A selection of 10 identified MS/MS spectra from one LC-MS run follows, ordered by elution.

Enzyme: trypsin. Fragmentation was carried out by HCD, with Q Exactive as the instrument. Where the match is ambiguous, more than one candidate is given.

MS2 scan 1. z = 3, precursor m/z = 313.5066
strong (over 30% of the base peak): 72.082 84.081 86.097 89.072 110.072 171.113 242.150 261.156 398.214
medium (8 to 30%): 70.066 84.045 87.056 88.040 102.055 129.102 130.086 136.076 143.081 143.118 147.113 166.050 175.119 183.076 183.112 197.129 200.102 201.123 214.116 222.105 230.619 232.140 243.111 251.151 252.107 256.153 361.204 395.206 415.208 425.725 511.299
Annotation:
mz,ion
147.113,y1
261.156,y2
398.214,y3
511.299,y4
256.153,y4++
200.102,b2
129.102,y1-H2O
130.086,y1-NH3
361.204,y6-H2O++
425.725,y7-NH3++
183.076,b2-NH3
251.151,internal-LH
252.107,internal-HN
72.082,imm(V)
84.045,imm(E-H2O)
84.081,imm(K-NH3)
86.097,imm(L/I)
87.056,imm(N)
102.055,imm(E)
110.072,imm(H)
Top candidate: AQEVLHNK, 99%

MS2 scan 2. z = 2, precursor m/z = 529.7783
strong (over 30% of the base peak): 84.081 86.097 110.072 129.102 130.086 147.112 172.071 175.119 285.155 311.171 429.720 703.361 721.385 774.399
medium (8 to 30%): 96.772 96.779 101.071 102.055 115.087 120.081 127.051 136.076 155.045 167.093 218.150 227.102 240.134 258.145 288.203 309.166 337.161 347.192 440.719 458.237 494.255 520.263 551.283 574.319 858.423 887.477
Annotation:
mz,ion
147.112,y1
218.150,y2
574.319,y6
703.361,y7
774.399,y8
887.477,y9
172.071,b2
285.155,b3
129.102,y1-H2O
130.086,y1-NH3
155.045,b2-NH3
84.081,imm(K-NH3)
86.097,imm(L/I)
102.055,imm(E)
Top candidate: GNLAEEGAVAK, 95%

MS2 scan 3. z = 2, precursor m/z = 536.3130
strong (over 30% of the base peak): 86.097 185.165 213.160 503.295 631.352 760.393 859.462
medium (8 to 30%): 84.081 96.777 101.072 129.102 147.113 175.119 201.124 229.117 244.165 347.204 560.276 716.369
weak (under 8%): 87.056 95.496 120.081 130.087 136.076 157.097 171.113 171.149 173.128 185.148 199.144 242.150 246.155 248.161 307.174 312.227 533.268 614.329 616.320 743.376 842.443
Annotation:
mz,ion
175.119,y1
246.155,y2
347.204,y3
503.295,y5
631.352,y6
760.393,y7
859.462,y8
213.160,b2
312.227,b3
614.329,y6-NH3
307.174,y6-H2O++
743.376,y7-NH3
842.443,y8-NH3
185.165,a2
129.102,internal-GV-CO
157.097,internal-GV
171.149,internal-VV-CO
173.128,internal-VT-CO
199.144,internal-VV
201.124,internal-VT
229.117,internal-VE
86.097,imm(L/I)
101.072,imm(Q)
Top candidate: LVVEQGVTAR, 98%

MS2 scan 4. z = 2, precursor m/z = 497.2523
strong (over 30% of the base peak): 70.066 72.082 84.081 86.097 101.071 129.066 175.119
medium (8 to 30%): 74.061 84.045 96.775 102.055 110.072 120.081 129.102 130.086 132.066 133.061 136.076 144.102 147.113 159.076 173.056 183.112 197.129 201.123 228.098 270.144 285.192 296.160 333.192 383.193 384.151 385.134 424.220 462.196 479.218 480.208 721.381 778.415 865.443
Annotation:
mz,ion
147.113,y1
333.192,y2
721.381,y6
778.415,y7
865.443,y8
129.066,b2
129.102,y1-H2O
130.086,y1-NH3
424.220,y8-H2O++
101.071,a2
74.061,imm(T)
84.081,imm(K-NH3)
86.097,imm(L/I)
Top candidate: GASGTSSIWK, 90%

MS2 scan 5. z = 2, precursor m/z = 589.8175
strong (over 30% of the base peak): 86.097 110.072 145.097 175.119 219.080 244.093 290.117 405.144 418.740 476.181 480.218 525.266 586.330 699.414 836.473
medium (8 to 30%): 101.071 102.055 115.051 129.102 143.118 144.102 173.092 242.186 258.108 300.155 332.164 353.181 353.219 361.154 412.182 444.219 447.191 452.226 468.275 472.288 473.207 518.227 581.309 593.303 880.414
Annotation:
mz,ion
175.119,y1
472.288,y4
586.330,y5
699.414,y6
836.473,y7
418.740,y7++
468.275,y8++
115.051,b2
244.093,b3
480.218,b5
593.303,b6
452.226,a5
581.309,precursor-NH3++
86.097,imm(L/I)
102.055,imm(E)
110.072,imm(H)
Top candidate: GGEVHLNSPLR, 99%

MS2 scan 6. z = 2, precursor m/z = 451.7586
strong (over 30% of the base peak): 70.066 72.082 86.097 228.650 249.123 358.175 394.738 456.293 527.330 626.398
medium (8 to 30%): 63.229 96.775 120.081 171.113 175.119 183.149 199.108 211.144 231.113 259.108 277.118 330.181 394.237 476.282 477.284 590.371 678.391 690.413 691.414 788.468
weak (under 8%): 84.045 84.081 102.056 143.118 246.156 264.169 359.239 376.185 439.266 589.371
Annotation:
mz,ion
175.119,y1
246.156,y2
359.239,y3
456.293,y4
228.650,y4++
527.330,y5
264.169,y5++
626.398,y6
277.118,b2
376.185,b3
439.266,y4-NH3
259.108,b2-H2O
358.175,b3-H2O
102.056,a1
249.123,a2
143.118,internal-VA-CO
171.113,internal-VA
183.149,internal-PL-CO
211.144,internal-PL
70.066,imm(P)
72.082,imm(V)
84.045,imm(E-H2O)
86.097,imm(L/I)
120.081,imm(F)
Top candidate: EFVAPLAR, 95%

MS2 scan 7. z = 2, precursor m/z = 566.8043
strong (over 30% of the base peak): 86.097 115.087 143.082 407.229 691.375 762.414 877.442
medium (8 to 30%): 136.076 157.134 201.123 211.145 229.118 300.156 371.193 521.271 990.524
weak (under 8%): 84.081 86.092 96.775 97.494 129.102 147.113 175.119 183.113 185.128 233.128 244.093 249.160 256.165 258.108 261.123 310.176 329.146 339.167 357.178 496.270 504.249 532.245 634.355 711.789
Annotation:
mz,ion
147.113,y1
310.176,y2
407.229,y3
521.271,y4
634.355,y5
691.375,y6
762.414,y7
877.442,y8
990.524,y9
143.082,b2
256.165,b3
371.193,b4
129.102,y1-H2O
504.249,y4-NH3
115.087,a2
157.134,internal-AL-CO
185.128,internal-AL
201.123,internal-LD-CO
229.118,internal-LD
233.128,internal-PY-CO
244.093,internal-DAG
261.123,internal-PY
300.156,internal-ALD
357.178,internal-LDAG
84.081,imm(K-NH3)
86.097,imm(L/I)
136.076,imm(Y)
Top candidate: AALDAGINPYK, 99%

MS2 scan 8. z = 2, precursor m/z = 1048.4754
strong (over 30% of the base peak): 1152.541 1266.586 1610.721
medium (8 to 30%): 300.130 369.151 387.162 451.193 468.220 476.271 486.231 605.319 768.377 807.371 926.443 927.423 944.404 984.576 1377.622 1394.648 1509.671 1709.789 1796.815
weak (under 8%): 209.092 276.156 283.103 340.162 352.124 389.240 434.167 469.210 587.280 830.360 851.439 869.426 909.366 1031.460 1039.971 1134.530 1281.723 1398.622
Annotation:
mz,ion
276.156,y2
389.240,y3
476.271,y4
605.319,y5
768.377,y6
869.426,y7
926.443,y8
1152.541,y10
1266.586,y11
1394.648,y12
1509.671,y13
1610.721,y14
1709.789,y15
387.162,b4
486.231,b5
587.280,b6
830.360,b8
944.404,b9
1134.530,y10-H2O
1377.622,y12-NH3
369.151,b4-H2O
468.220,b5-H2O
1039.971,precursor-NH3++
340.162,internal-QNP
469.210,internal-QNPE
Top candidate: GSQNVTDQNPEGTYESLEK, 99%

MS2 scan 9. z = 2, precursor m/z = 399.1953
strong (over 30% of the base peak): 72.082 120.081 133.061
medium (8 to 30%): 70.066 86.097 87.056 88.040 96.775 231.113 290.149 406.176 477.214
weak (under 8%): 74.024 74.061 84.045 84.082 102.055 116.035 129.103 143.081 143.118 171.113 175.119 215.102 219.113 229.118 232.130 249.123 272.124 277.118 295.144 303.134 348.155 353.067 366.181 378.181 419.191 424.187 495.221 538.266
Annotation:
mz,ion
133.061,y1
232.130,y2
277.118,b2
424.187,b3
495.221,b4
116.035,y1-NH3
215.102,y2-NH3
406.176,b3-H2O
477.214,b4-H2O
102.055,a1
249.123,a2
143.081,internal-AA
143.118,internal-AV-CO
171.113,internal-AV
219.113,internal-FA
290.149,internal-FAA
295.144,internal-FF
366.181,internal-FFA
72.082,imm(V)
84.045,imm(E-H2O)
87.056,imm(N)
120.081,imm(F)
Top candidate: EFFAAVN, 90%

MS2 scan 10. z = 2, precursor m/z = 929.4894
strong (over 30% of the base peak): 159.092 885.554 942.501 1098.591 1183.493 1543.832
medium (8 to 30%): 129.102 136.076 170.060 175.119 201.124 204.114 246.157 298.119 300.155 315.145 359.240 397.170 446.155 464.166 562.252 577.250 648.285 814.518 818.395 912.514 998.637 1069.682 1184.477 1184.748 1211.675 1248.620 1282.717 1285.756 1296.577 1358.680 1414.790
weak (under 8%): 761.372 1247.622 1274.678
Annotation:
mz,ion
175.119,y1
246.157,y2
359.240,y3
814.518,y7
885.554,y8
998.637,y9
1069.682,y10
1285.756,y12
1414.790,y13
1543.832,y14
315.145,b2
298.119,b2-NH3
300.155,internal-DAL
159.092,imm(W)
Top candidate: WQEETDALATQLLLAR, 99%